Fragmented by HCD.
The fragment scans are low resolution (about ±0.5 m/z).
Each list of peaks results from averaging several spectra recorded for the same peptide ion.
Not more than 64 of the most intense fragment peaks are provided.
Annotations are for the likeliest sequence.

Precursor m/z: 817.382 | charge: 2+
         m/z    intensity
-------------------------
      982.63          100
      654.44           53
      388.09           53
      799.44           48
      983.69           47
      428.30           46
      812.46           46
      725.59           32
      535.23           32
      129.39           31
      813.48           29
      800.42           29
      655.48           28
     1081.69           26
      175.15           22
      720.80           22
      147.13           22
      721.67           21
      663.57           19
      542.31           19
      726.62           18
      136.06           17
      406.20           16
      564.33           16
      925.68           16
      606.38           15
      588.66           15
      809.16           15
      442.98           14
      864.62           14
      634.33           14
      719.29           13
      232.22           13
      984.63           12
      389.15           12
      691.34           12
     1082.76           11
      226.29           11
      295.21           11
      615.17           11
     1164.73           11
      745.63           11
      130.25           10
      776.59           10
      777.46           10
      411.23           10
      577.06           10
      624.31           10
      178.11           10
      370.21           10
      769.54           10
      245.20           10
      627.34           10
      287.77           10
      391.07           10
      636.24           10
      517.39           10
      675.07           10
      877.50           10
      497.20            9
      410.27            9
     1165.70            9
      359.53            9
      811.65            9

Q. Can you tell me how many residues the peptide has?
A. Number of residues: 15.

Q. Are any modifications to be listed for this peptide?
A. Yes. The peptide carries the following: oxidation on M3 and oxidation on M4.

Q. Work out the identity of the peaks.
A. y1 = 175.15; y2 = 232.22; y4 = 428.30; y6 = 654.44; y7 = 725.59; y8 = 812.46; y9 = 925.68; y10 = 982.63; y11 = 1081.69; y12^2 = 615.17; b3 = 406.20; y4-18 = 410.27; b4-18 = 535.23; b5-18 = 634.33; b6-18 = 691.34; a5 = 624.31; y6 iso1 = 655.48; y7 iso1 = 726.62; y8 iso1 = 813.48; y10 iso1 = 983.69; y11 iso1 = 1082.76

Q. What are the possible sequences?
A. EEM(+15.99)M(+15.99)VGLSAPEPVGR
Certainty: 99%

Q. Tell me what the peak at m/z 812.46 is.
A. m/z 812.46 = y8; the last 8 residues (SAPEPVGR), charge 1+.

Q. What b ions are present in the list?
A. b3.